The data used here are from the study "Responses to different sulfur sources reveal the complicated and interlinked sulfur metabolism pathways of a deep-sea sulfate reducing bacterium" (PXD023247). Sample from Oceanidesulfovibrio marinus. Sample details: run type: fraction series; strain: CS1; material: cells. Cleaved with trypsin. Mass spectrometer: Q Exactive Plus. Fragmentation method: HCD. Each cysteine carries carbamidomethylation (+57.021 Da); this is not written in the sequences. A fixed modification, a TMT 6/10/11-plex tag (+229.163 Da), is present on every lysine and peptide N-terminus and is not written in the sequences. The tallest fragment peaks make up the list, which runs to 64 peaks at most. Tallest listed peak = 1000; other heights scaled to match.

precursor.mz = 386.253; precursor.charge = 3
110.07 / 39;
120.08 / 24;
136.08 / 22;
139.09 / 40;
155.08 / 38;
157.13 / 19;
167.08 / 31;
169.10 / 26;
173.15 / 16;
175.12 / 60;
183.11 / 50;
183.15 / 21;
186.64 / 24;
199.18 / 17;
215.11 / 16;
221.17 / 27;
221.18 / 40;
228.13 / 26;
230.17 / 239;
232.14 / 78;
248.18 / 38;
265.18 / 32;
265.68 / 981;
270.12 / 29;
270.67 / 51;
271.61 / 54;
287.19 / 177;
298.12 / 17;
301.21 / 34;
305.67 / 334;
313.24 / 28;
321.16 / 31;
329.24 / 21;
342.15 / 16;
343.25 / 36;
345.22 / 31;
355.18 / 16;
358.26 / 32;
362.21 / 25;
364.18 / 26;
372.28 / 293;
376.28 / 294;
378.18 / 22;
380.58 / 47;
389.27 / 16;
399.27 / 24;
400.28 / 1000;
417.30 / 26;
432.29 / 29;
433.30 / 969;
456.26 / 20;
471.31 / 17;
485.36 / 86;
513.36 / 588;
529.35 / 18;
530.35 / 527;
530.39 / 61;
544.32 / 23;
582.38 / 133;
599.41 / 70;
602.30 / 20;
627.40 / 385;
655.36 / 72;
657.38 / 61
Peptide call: GILNPGK
Posterior probability: 0.75
Could also be: GLLNPGK - 0.20
Neutral mass: 1155.737 Da
Ion assignments, assuming the first:
* 400.28 = b2
* 265.68 = y3++
* 433.30 = y2
* 513.36 = b3
* 530.35 = y3
* 627.40 = b4
* 376.28 = y1
* 372.28 = a2
* 230.17 = tag ion
* 287.19 = b1
* 485.36 = a3
* 380.58 = prec-NH3+++
* 155.08 = int(PG)
* 358.26 = y1-H2O
* 228.13 = int(LN)